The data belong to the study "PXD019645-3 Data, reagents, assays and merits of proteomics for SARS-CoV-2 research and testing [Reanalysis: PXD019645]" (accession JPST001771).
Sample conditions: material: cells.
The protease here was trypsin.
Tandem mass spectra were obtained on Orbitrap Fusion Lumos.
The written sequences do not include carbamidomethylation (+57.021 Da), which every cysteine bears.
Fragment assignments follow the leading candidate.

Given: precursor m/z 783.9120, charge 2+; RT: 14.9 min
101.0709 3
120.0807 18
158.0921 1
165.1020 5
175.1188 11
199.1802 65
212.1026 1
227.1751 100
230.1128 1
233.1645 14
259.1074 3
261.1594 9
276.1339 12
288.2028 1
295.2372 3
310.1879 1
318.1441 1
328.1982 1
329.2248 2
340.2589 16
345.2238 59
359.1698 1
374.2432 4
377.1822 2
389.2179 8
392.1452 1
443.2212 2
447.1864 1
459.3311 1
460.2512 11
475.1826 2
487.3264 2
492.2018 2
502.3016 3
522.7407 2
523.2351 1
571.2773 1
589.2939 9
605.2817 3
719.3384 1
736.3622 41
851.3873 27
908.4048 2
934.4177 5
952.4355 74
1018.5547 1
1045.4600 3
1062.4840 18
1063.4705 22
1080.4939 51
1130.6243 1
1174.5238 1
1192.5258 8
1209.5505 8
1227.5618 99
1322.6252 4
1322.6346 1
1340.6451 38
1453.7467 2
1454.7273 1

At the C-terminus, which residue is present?
Arginine (R).

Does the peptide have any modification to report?
No, none.

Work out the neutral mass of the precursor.
1565.809 Da, calculated as (m/z − 1.00728) × 2.

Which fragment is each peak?
175.1188  y1
288.2028  y2
345.2238  y3
460.2512  y4
589.2939  y5
736.3622  y6
851.3873  y7
952.4355  y8
1080.4939  y9
1227.5618  y10
1340.6451  y11
227.1751  b2
340.2589  b3
487.3264  b4
158.0921  y1-NH3
328.1982  y3-NH3
443.2212  y4-NH3
571.2773  y5-H2O
719.3384  y6-NH3
934.4177  y8-H2O
1062.4840  y9-H2O
1063.4705  y9-NH3
1209.5505  y10-H2O
605.2817  y10-H2O²⁺
1322.6346  y11-H2O
199.1802  a2
459.3311  a4
212.1026  int QT-H2O
230.1128  int QT
233.1645  int IF-CO
261.1594  int IF
276.1339  int FQ
359.1698  int FQT-H2O
374.2432  int LIF
377.1822  int FQT
389.2179  int IFQ
392.1452  int DFE
502.3016  int LIFQ
101.0709  immonium Q
120.0807  immonium F

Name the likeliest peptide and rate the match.
ILIFQTDFEDGIR
How sure: 0.99

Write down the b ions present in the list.
b2, b3 and b4.

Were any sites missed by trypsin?
None present.

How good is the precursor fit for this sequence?
The calculated m/z equals 783.9118; accordingly, the error equals +0.3 ppm.